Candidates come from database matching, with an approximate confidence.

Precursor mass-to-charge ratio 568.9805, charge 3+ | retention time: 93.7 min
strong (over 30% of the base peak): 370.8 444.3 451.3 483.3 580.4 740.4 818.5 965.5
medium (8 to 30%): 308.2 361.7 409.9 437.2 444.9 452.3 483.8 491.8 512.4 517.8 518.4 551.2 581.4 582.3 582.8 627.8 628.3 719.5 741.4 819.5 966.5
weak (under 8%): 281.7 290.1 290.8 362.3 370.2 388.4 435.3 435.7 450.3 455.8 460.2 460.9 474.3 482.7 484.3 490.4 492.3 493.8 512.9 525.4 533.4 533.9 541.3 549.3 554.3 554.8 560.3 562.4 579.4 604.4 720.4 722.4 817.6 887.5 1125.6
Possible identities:
1. [TMTpro]-WIDVFC[Carbamidomethyl]EK[TMTpro], probability 0.99
Chemical formula: C67[13C]14H123N13[15N]4O20S
Calculated monoisotopic mass: 1703.9202 Da
Explained intensity: 75%
Bonds covered: 6 of 7
Stretches of unproven order: W1-I2
Annotation: 290.8 y(2)(2+); 370.8 y(3)(2+); 409.9 b(4)(2+); 435.3 y(4)-18(2+); 444.3 y(4)(2+); 451.3 y(1); 452.3 y(1)+i; 474.3 b(5)-18(2+); 483.3 b(5)(2+); 493.8 y(5)(2+); 551.2 y(6)(2+); 562.4 y(2)-18; 580.4 y(2); 581.4 y(2)+i; 604.4 b(2); 627.8 b(7)(2+); 719.5 b(3); 720.4 b(3)+i; 722.4 y(3)-18; 740.4 y(3); 741.4 y(3)+i; 818.5 b(4); 819.5 b(4)+i; 887.5 y(4); 965.5 b(5); 966.5 b(5)+i; 1125.6 b(6)

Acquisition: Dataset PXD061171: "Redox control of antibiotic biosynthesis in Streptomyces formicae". Organism: Streptomyces formicae. Conditions of this sample: material: whole-cell biomass; medium: SFM agar; time: 5 days growth. Proteins were proteolysed with trypsin. Acquisition: CID on Orbitrap Eclipse. The fragment scans are low resolution (about ±0.5 m/z).